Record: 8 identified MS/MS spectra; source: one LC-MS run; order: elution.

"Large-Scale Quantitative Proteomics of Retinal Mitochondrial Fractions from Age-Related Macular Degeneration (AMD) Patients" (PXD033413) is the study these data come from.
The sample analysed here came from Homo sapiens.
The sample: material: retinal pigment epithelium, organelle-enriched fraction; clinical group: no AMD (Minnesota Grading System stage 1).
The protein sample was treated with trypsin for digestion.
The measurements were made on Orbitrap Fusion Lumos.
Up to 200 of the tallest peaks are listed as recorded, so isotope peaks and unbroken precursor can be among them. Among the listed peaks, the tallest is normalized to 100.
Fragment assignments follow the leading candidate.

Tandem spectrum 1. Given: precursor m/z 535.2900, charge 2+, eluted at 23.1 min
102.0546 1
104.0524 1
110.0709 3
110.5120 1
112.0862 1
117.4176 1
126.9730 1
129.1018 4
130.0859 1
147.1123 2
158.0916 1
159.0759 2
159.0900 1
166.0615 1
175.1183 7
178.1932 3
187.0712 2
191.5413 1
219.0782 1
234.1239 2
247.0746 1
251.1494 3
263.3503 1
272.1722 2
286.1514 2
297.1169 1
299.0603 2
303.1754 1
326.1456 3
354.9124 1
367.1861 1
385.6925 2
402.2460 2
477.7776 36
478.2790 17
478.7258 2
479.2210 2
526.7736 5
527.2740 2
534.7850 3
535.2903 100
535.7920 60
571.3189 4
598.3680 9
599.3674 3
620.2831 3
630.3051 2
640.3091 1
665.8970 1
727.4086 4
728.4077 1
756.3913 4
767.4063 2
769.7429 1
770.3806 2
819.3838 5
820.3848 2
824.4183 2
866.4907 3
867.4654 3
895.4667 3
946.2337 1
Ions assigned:
y1: 175.1183
y3: 303.1754
y4: 402.2460
y6: 598.3680
y7: 727.4086
y9^2: 477.7776
b2: 187.0712
b7: 767.4063
b8: 824.4183
b9: 895.4667
y1-NH3: 158.0916
y3-NH3: 286.1514
y8-NH3: 866.4907
b3-NH3: 326.1456
a2: 159.0759
a9: 867.4654
p-NH3^2: 526.7736
p^2: 535.2903
immonium E: 102.0546
immonium R-NH3: 112.0862
y9^2 isotope: 478.2790
p-NH3^2 isotope: 527.2740
p^2 isotope: 535.7920
y6 isotope: 599.3674
y7 isotope: 728.4077
Shortlist: {"DAREPVVGAR": 0.99}
Elemental formula: C44H76N16O15

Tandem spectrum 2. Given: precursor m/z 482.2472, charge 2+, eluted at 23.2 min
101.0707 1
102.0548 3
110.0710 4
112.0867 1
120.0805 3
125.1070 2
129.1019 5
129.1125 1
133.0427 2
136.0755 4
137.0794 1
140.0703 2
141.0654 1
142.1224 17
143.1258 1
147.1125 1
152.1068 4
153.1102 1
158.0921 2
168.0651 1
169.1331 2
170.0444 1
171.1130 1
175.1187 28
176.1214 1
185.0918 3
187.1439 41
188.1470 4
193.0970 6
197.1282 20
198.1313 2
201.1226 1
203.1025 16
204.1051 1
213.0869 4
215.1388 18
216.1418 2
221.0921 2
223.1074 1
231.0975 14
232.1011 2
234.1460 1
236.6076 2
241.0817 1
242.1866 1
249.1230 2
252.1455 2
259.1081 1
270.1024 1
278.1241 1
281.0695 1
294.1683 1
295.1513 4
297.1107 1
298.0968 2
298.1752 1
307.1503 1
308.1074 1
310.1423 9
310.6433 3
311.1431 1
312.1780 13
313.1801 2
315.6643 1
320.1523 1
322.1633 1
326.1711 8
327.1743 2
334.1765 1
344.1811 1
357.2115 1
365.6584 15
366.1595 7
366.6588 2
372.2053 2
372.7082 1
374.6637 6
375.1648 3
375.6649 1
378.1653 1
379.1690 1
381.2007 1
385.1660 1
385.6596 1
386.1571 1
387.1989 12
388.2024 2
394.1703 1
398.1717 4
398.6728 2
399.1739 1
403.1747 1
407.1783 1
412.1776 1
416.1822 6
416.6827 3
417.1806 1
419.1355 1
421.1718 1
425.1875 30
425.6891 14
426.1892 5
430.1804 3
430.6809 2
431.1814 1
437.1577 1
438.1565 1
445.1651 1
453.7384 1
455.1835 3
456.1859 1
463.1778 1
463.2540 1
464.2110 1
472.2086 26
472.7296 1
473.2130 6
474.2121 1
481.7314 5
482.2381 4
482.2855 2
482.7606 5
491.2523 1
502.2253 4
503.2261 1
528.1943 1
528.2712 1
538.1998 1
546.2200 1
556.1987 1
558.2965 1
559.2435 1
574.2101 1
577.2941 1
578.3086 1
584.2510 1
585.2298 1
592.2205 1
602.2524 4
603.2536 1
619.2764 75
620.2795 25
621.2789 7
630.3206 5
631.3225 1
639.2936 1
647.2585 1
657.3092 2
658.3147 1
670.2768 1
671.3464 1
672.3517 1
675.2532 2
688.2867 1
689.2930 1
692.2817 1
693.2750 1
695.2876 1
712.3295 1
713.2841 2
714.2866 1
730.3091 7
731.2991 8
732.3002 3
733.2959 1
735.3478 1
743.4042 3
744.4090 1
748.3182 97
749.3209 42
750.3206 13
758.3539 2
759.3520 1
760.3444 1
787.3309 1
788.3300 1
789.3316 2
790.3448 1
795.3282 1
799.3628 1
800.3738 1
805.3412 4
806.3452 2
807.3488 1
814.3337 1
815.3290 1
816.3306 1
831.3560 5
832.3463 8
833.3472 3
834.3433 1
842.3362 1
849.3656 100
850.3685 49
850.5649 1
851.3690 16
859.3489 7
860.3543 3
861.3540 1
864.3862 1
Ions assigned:
y1: 175.1187
y3: 387.1989
y4: 502.2253
y5: 630.3206
y5^2: 315.6643
y6: 743.4042
y6^2: 372.2053
y7^2: 453.7384
b2: 221.0921
b3: 334.1765
b5: 577.2941
y1-NH3: 158.0921
y5-NH3^2: 307.1503
a2: 193.0970
immonium R-NH3: 112.0867
immonium R: 129.1125
immonium Y: 136.0755
immonium Y isotope: 137.0794
y1 isotope: 176.1214
y6^2 isotope: 372.7082
y3 isotope: 388.2024
y4 isotope: 503.2261
y5 isotope: 631.3225
y6 isotope: 744.4090
Shortlist: {"GYLKDPDR": 0.90}
Elemental formula: C42H66N12O14
Apparently also in the isolation window: ITEFC(+57.02)HR [z=2] - b2 215.1388, y2 312.1780, b3 344.1811, y3 472.2086, b4 491.2523, y4 619.2764, y5 748.3182, y6 849.3656

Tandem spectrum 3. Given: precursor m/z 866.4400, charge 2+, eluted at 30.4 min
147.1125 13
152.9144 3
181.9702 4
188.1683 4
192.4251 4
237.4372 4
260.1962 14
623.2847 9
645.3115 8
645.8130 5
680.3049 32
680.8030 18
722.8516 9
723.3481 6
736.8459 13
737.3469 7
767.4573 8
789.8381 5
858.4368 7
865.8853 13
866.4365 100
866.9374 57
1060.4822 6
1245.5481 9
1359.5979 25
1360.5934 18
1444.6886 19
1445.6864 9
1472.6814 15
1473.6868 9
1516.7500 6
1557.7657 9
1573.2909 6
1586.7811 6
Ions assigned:
y1: 147.1125
y2: 260.1962
y12: 1516.7500
b7: 858.4368
b10: 1245.5481
b10^2: 623.2847
b11: 1359.5979
b11^2: 680.3049
b12: 1472.6814
b12^2: 736.8459
a12: 1444.6886
p^2: 866.4365
b11^2 isotope: 680.8030
b12^2 isotope: 737.3469
p^2 isotope: 866.9374
b11 isotope: 1360.5934
a12 isotope: 1445.6864
b12 isotope: 1473.6868
Shortlist: {"SKEEIRDEEENIIK": 0.90}
Elemental formula: C72H122N20O29

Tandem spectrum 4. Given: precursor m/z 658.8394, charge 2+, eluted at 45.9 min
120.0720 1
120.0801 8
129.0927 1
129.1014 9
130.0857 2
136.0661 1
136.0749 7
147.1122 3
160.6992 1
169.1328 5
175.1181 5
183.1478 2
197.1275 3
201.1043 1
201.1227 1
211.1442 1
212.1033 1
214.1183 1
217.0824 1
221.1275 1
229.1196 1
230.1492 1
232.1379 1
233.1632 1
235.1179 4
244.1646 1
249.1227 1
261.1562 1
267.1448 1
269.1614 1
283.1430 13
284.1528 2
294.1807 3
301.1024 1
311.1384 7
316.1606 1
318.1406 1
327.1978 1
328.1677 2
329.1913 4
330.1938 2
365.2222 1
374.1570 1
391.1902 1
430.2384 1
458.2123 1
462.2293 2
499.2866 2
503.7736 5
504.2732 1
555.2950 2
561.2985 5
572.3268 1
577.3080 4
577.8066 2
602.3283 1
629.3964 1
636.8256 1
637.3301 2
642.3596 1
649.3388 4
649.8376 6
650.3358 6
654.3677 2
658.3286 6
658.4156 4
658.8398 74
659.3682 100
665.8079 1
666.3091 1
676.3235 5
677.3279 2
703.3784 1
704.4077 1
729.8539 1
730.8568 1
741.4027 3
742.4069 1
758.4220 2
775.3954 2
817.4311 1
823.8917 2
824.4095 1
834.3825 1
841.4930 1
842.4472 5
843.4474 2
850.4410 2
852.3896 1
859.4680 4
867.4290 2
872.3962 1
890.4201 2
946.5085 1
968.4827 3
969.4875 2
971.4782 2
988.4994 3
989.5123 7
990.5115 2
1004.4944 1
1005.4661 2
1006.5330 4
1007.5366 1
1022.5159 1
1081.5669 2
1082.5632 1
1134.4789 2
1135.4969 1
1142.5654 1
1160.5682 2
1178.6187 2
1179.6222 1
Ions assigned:
y1: 175.1181
y2: 232.1379
y3: 329.1913
y5: 572.3268
y7: 758.4220
y8: 859.4680
y8^2: 430.2384
y9: 1006.5330
y9^2: 503.7736
y10^2: 577.3080
b2: 311.1384
b3: 458.2123
b8: 988.4994
b10: 1142.5654
y5-NH3: 555.2950
y6-NH3: 654.3677
y6-H2O^2: 327.1978
y7-NH3: 741.4027
y8-NH3: 842.4472
y9-NH3: 989.5123
a2: 283.1430
p-H2O^2: 649.8376
p-NH3^2: 650.3358
p^2: 658.8398
internal FT-CO: 221.1275
internal FT: 249.1227
immonium F: 120.0801
immonium Y: 136.0749
y9^2 isotope: 504.2732
y10^2 isotope: 577.8066
y7-NH3 isotope: 742.4069
y8-NH3 isotope: 843.4474
y9-NH3 isotope: 990.5115
y9 isotope: 1007.5366
Shortlist: {"YFFTSVSRPGR": 0.99}
Elemental formula: C61H89N17O16
Apparently also in the isolation window: MPVSTKPVEDDVDVASER [z=3] - b3 328.1677, y3 391.1902, y4 462.2293, y5 561.2985, y6 676.3235, y7 775.3954, y8 890.4201, y10 1134.4789

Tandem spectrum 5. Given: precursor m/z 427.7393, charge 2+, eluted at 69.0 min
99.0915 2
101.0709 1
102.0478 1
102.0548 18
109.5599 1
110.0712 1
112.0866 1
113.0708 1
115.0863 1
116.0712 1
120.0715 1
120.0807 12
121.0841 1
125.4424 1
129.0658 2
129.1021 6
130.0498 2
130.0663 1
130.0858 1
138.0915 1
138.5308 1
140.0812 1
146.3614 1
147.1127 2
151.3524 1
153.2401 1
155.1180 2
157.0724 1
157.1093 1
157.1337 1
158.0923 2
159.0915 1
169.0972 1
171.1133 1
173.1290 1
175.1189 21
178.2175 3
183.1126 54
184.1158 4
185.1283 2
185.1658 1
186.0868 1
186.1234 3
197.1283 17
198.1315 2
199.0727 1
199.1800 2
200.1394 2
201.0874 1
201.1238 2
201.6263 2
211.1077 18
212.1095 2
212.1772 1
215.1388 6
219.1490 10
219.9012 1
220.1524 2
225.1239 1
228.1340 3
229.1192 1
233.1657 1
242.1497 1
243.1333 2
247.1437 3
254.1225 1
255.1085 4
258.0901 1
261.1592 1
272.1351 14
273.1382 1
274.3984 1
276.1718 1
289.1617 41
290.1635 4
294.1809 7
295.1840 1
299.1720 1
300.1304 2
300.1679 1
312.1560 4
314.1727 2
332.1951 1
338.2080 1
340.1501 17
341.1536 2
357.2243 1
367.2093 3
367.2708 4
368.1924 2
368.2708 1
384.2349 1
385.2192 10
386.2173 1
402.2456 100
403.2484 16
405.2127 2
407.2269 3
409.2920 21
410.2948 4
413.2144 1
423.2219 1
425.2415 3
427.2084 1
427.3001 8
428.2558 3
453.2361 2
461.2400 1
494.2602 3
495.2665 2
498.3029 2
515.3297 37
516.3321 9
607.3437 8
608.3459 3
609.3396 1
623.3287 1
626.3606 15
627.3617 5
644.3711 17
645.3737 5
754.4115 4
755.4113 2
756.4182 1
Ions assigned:
y1: 175.1189
y3: 289.1617
y4: 402.2456
y4^2: 201.6263
y5: 515.3297
y6: 644.3711
b2: 211.1077
b3: 340.1501
b4: 453.2361
y1-H2O: 157.1093
y1-NH3: 158.0923
y3-NH3: 272.1351
y4-H2O: 384.2349
y4-NH3: 385.2192
y5-NH3: 498.3029
y6-H2O: 626.3606
y6-NH3^2: 314.1727
a2: 183.1126
a3: 312.1560
a4: 425.2415
internal LG: 171.1133
internal VE-CO: 201.1238
internal EI-CO: 215.1388
internal EI-H2O: 225.1239
internal LGG: 228.1340
internal VE: 229.1192
internal EI: 243.1333
immonium Q: 101.0709
immonium E: 102.0548
immonium R-NH3: 112.0866
a2 isotope: 184.1158
b2 isotope: 212.1095
y3-NH3 isotope: 273.1382
y3 isotope: 290.1635
b3 isotope: 341.1536
y4 isotope: 403.2484
y5 isotope: 516.3321
y6-H2O isotope: 627.3617
y6 isotope: 645.3737
Shortlist: {"(-17.03)-QVEILGGR": 0.99}
Elemental formula: C37H63N11O12

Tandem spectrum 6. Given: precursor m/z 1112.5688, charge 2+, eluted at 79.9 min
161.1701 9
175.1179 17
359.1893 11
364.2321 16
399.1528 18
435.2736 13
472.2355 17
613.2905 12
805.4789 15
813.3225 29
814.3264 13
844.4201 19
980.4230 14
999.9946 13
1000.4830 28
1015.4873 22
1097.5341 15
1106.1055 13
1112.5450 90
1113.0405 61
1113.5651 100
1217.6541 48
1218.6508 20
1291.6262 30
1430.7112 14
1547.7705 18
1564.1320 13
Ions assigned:
y1: 175.1179
y7: 844.4201
y9: 1015.4873
y11: 1291.6262
y13: 1547.7705
b3: 364.2321
b4: 435.2736
Shortlist: {"ILHAELQQYLGNPQESLDR": 0.90}
Elemental formula: C97H154N28O32

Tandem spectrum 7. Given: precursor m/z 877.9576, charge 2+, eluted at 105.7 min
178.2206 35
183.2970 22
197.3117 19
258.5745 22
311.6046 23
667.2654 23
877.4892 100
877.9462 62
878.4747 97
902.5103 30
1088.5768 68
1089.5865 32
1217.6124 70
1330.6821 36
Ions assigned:
y8: 902.5103
y10: 1088.5768
y11: 1217.6124
y12: 1330.6821
y10 isotope: 1089.5865
Shortlist: {"(-17.03)-QKGQIEGEVDLIGMVR": 0.90}
Elemental formula: C75H127N21O25S

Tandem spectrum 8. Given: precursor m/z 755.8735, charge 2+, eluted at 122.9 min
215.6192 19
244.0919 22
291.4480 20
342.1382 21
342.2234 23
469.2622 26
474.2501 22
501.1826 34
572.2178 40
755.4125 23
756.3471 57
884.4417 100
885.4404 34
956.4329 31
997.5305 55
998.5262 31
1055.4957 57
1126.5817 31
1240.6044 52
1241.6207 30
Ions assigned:
y3: 469.2622
y6: 884.4417
y7: 997.5305
y8: 1126.5817
y9: 1240.6044
internal NE: 244.0919
y6 isotope: 885.4404
y7 isotope: 998.5262
Shortlist: {"AAQNEIWQTFFR": 0.90}
Elemental formula: C70H99N19O19